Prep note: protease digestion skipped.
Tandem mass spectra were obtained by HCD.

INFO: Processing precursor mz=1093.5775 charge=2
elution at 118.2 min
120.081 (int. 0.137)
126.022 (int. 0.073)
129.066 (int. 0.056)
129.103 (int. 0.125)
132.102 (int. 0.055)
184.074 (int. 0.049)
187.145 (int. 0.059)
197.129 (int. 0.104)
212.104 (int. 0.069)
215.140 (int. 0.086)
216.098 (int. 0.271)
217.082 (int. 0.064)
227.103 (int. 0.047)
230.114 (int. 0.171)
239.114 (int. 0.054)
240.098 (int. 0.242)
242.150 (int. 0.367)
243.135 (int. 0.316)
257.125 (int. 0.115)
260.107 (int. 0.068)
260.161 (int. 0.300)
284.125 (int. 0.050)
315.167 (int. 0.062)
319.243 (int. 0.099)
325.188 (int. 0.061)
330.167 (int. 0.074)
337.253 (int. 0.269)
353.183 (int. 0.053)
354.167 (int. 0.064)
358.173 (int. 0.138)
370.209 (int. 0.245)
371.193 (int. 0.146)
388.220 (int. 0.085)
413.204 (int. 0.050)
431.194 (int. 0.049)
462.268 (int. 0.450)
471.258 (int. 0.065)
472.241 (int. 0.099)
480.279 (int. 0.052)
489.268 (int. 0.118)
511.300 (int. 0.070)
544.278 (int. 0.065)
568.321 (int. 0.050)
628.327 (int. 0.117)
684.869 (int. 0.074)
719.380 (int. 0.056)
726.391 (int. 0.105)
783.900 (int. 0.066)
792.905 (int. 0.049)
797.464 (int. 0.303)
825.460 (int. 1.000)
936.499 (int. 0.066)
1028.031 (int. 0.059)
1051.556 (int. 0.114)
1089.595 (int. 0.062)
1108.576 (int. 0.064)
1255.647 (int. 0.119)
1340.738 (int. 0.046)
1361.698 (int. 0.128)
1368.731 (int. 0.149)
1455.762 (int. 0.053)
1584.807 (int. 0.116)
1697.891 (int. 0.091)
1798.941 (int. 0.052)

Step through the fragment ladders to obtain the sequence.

Neutral precursor mass: 2185.140 Da, from m/z 1093.5775 at charge 2+.

y ions, from the C-terminus, starting at water plus a proton (19.018):
y1 132.102: +113.084 = L/I
y2 260.161: +128.059 = Q
y3 388.220: +128.059 = Q
y4 489.268: +101.048 = T
y 1361.698: +872.430 = a gap, left open
From: last y ion; to: whole peptide (MH+); difference: 824.45 = a gap, left open

b series, read from the N-terminus, starting from a proton (1.007):
b2 216.098: +215.091 = a gap that fits N + T, or Q + S (order open)
b3 315.167: +99.069 = V
b5 568.321: +253.154 = a gap that fits P + R (order open)
b7 726.391: +158.070 = a gap that fits A + S, or G + T (order open)
b8 825.460: +99.069 = V
b10 1051.556: +226.096 = a gap that fits E + P (order open)
b11 1108.576: +57.020 = G
b12 1255.647: +147.071 = F
b13 1368.731: +113.084 = L/I
b14 1455.762: +87.031 = S
b15 1584.807: +129.045 = E
b16 1697.891: +113.084 = L/I
b17 1798.941: +101.050 = T
Subtract the last b ion from the whole peptide (MH+, less water): 369.20 = a gap, left open

From these steps alone: [215.091 Da]V[253.154 Da][158.070 Da]V[226.096 Da]GFLSELTQQL. L = Leu or Ile.

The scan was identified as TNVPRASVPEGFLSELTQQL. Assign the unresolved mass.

215.091: TN, 215.091 by calculation
253.154: PR, 253.154 by calculation
158.070: AS, 158.069 by calculation
226.096: PE, 226.095 by calculation
Its calculated mass is 2185.138 Da, and the precursor gives 2185.140.

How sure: very high, 99%
Labelled peaks:
132.10  y1
260.16  y2
388.22  y3
489.27  y4
1361.70  y12
936.50  y17(2+)
216.10  b2
315.17  b3
568.32  b5
726.39  b7
825.46  b8
1051.56  b10
1108.58  b11
1255.65  b12
628.33  b12(2+)
1368.73  b13
684.87  b13(2+)
1455.76  b14
1584.81  b15
792.91  b15(2+)
1697.89  b16
1798.94  b17
1028.03  b19(2+)
242.15  y2-H2O
243.14  y2-NH3
370.21  y3-H2O
371.19  y3-NH3
471.26  y4-H2O
472.24  y4-NH3
719.38  b14-H2O(2+)
783.90  b15-H2O(2+)
797.46  a8
1340.74  a13
187.15  LT-CO internal
197.13  VP internal
212.10  TQ-H2O internal
215.14  LT internal
217.08  SE internal
227.10  PE internal
230.11  TQ internal
257.13  QQ internal
284.13  PEG internal
330.17  LSE internal
358.17  TQQ internal
413.20  SVPE internal
431.19  PEGF internal
511.30  PRASV internal
544.28  PEGFL internal
120.08  immonium F